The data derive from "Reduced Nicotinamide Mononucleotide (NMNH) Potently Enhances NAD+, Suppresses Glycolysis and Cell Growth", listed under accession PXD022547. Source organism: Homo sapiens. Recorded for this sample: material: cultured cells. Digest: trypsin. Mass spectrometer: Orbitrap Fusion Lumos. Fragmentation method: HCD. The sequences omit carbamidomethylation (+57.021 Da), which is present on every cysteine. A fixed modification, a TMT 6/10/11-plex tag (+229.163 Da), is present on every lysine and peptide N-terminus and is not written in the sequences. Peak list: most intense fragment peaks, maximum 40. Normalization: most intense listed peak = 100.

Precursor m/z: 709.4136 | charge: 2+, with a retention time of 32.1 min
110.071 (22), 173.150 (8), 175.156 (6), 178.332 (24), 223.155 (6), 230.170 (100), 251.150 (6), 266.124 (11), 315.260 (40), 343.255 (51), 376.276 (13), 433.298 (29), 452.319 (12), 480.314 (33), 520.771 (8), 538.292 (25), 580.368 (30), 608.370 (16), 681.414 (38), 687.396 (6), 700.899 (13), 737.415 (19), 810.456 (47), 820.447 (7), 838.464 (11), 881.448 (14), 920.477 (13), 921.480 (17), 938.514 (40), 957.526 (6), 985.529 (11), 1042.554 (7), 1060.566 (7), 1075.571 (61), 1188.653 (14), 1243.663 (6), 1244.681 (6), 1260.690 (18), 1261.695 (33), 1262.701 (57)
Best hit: IHQETFGK
Est. probability: 99%
Alternatives: none in contention
Mods: only the fixed ones
Theoretical neutral mass: 1416.8131 Da
Precursor error: -0.3 ppm
Backbone bonds with an ion: 7 of 7
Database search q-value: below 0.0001
Measured neutral mass: 1416.813 Da
Order not shown by the fragments: none
Fragment ions: 110.071 imm H, 230.170 intact tag, 266.124 internal-HQ, 315.260 a_1, 343.255 b_1, 376.276 y_1, 433.298 y_2, 452.319 a_2, 480.314 b_2, 538.292 y_7++, 580.368 y_3, 608.370 b_3, 681.414 y_4, 700.899 prec-NH3++, 737.415 b_4, 810.456 y_5, 820.447 b_5-H2O, 838.464 b_5, 921.480 y_6-NH3, 938.514 y_6, 985.529 b_6, 1042.554 b_7, 1075.571 y_7